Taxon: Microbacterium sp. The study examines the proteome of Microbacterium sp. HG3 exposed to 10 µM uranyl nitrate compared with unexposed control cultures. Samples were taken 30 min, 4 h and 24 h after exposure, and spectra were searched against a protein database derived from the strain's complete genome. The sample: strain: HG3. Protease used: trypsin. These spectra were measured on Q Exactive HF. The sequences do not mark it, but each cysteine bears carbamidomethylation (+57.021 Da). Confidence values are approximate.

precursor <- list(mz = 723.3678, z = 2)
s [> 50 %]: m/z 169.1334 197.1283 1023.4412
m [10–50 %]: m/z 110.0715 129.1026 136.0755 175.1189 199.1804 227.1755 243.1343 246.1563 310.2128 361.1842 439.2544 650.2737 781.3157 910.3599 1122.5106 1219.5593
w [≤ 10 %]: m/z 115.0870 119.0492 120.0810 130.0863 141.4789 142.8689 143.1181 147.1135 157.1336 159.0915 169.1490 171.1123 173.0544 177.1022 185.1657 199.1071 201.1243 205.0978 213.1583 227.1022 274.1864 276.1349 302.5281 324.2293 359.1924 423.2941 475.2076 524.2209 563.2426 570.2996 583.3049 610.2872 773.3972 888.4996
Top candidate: ILPVLEMSSDDAR
Confidence: almost certain, 99%
Modifications: none
Share of listed intensity explained: 79%
Bond coverage: 10 of 12
Observed mass: 1444.721 Da
Residues the ladder does not order: S9-D10
Peak annotations: 169.1334 is int(PV-CO); 197.1283 is int(PV); 1023.4412 is y9+; 246.1563 is y2+; 1219.5593 is y11+; 910.3599 is y8+; 199.1804 is a2+; 781.3157 is y7+; 650.2737 is y6+; 310.2128 is int(LPV); 227.1755 is b2+; 175.1189 is y1+; 439.2544 is int(PVLE); 1122.5106 is y10+; 243.1343 is int(LE); 361.1842 is y3+; 563.2426 is y5+; 423.2941 is b4+; 213.1583 is int(VL); 610.2872 is y11++; 185.1657 is int(VL-CO); 570.2996 is int(PVLEM); 324.2293 is b3+